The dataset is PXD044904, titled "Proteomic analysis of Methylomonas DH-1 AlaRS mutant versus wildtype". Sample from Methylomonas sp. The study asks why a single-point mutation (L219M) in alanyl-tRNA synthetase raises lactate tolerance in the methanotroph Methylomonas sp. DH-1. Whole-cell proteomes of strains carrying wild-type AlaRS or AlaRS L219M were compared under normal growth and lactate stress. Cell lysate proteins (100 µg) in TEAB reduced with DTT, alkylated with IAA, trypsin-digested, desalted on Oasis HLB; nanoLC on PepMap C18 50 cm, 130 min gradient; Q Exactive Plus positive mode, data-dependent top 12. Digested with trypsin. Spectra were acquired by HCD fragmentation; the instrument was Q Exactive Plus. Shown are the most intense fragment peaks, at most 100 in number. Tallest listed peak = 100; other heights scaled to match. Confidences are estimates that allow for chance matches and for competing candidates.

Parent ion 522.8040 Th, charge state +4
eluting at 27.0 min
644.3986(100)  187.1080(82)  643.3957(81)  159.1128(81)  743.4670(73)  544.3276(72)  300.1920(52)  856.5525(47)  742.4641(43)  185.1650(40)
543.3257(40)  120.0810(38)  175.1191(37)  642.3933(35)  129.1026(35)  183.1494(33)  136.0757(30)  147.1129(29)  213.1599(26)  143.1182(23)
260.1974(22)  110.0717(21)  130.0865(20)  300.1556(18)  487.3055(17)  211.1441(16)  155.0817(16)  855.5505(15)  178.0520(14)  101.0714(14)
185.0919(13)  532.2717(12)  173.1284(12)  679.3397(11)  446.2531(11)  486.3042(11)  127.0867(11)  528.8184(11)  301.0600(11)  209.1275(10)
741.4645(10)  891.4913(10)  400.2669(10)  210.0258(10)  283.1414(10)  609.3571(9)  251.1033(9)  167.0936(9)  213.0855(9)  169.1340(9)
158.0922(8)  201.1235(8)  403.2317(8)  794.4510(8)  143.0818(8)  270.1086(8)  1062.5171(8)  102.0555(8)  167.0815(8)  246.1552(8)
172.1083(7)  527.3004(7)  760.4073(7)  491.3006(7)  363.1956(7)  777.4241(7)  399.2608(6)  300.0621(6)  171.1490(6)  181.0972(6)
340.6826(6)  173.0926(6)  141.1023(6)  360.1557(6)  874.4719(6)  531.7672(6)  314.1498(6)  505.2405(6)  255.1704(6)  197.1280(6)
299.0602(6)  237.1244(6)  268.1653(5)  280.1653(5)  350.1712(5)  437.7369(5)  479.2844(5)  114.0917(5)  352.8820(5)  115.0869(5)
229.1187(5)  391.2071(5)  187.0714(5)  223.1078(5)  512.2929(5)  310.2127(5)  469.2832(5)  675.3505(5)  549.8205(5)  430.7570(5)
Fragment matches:
| m/z | ion |
|---|---|
| 147.1129 | y1 +K |
| 260.1974 | y2 +L |
| 609.3571 | y5 +SYV |
| 794.4510 | y7 +GQ |
| 891.4913 | y8 +P |
| 446.2531 | y8 2+ |
| 211.1441 | b2 +LP |
| 310.2127 | b3 +V |
| 760.4073 | b6 +H(cam)QQ |
| 549.8205 | b9 2+ +KPL |
| 129.1026 | y1-H2O |
| 130.0865 | y1-NH3 |
| 777.4241 | y7-NH3 |
| 874.4719 | y8-NH3 |
| 437.7369 | y8-NH3 2+ |
| 543.3257 | y10-H2O 2+ |
| 183.1494 | a2 |
| 101.0714 | immonium Q |
| 110.0717 | immonium H |
| 136.0757 | immonium Y |
Proposed peptides:
1) LPVH(cam)QQKPLVPGQSYVLK (weak)
2) (cam)-LPVHQQKPLVPGQSYVLK (very weak)
The site of the modification is ambiguous.